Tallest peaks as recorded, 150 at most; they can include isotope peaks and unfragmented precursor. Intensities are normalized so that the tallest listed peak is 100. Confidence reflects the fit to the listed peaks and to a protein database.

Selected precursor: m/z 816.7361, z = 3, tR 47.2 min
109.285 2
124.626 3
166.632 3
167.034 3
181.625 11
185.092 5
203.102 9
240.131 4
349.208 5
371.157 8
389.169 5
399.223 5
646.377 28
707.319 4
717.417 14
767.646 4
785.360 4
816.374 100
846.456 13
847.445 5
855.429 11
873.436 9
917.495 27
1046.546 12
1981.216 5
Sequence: ETSAVEKQPETTTEAEAPSLTTK
Confidence in the match: good
Elemental formula: C102H170N26O43; Monoisotopic mass: 2447.1915 Da; Mass error: -2.1 ppm; Matched intensity: 50%; Cleavages seen: 8 of 22; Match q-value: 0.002; Observed mass: 2447.186 Da; Cleavage: one end was not made by the enzyme
Assigned peaks:
m/z 646.377: y(6)
m/z 917.495: y(9)
m/z 717.417: y(7)
m/z 846.456: y(8)
m/z 1046.546: y(10)
m/z 855.429: b(8)-18
m/z 873.436: b(8)
m/z 203.102: a(2)
m/z 371.157: b(4)-18
m/z 185.092: internal PS
m/z 399.223: internal PSLT
m/z 389.169: b(4)
m/z 349.208: y(3)

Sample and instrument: Organism of origin: Arabidopsis thaliana. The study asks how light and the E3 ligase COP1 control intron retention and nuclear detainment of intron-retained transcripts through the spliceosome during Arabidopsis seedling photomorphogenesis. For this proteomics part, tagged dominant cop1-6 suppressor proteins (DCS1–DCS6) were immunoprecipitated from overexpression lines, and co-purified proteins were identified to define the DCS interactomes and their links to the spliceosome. Conditions of this sample: genotype: DCS1 overexpression (YFP tag); treatment: immunoprecipitation bait DCS1 (YFP tag). The proteins were cleaved with trypsin. For these measurements the instrument was Orbitrap Fusion and fragmentation was done by HCD.